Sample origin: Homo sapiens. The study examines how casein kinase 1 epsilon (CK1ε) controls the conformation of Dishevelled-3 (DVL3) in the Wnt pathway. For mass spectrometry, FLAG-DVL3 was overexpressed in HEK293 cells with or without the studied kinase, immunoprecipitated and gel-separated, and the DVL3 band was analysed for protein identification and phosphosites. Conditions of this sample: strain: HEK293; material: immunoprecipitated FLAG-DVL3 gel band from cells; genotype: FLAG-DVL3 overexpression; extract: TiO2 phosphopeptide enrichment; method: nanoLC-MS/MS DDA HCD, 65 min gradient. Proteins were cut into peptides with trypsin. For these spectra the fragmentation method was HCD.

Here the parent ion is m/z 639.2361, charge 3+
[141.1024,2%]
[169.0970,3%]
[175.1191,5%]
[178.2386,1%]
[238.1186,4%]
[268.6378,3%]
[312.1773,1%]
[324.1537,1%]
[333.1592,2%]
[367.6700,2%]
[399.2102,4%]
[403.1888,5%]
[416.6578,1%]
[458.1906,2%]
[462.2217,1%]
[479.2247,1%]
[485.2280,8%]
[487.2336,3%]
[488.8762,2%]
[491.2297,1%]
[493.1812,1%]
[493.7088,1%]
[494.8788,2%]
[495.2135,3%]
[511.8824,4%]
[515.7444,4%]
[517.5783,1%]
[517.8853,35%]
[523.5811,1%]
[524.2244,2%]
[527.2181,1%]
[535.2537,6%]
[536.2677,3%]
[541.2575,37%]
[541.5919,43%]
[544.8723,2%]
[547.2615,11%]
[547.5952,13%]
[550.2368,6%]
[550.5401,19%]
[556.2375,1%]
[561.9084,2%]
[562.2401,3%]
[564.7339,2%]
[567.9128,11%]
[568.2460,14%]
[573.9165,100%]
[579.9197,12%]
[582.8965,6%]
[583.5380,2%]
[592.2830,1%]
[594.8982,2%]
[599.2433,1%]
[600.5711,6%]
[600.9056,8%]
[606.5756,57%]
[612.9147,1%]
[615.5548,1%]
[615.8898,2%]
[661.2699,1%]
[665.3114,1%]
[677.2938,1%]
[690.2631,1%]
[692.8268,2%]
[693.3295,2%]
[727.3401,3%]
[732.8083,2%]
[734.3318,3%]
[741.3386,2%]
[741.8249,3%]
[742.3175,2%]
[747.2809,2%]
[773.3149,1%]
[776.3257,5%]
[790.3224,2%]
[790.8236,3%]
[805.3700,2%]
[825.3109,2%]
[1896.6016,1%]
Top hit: APS[+79.9663]ERS[+79.9663]GPAAS[+79.9663]EHSHR
ID confidence: very strong
Modified residues: phosphorylation on S3, phosphorylation on S6 and phosphorylation on S11 | Molecular formula: C67H109N26O34P3 | Monoisotopic mass: 1914.6812 Da | Bonds covered: 9 of 15 | Protein: Segment polarity protein dishevelled homolog DVL-3 (DVL3, Q92997) | Position in protein: 620-635 | Organism: Homo sapiens | Order taken from the database: S3-S6, G7-A10
Interpreted peaks:
mz,ion
141.10,a(2)
169.10,b(2)
175.12,y(1)
238.12,b(3)-H3PO4
268.64,y(4)++
312.18,y(2)
324.15,y(5)-H2O++
333.16,y(5)++
367.67,y(6)-H3PO4++
399.21,y(3)
403.19,y(7)-H3PO4++
416.66,y(6)++
458.19,b(9)-H3PO4++
487.23,y(9)-H3PO4++
493.71,b(10)-H3PO4++
515.74,y(10)-H3PO4++
527.22,y(9)-H2O++
536.27,y(4)
564.73,y(10)++
599.24,y(11)-H3PO4++
606.58,precursor-H3PO4+++
615.55,y(15)+++
615.89,y(15)+++ iso1
665.31,y(5)
677.29,y(12)-H3PO4++
690.26,b(6)-H3PO4
734.33,y(6)-H3PO4
747.28,b(7)-H3PO4
805.37,y(7)-H3PO4
825.31,y(14)-H3PO4++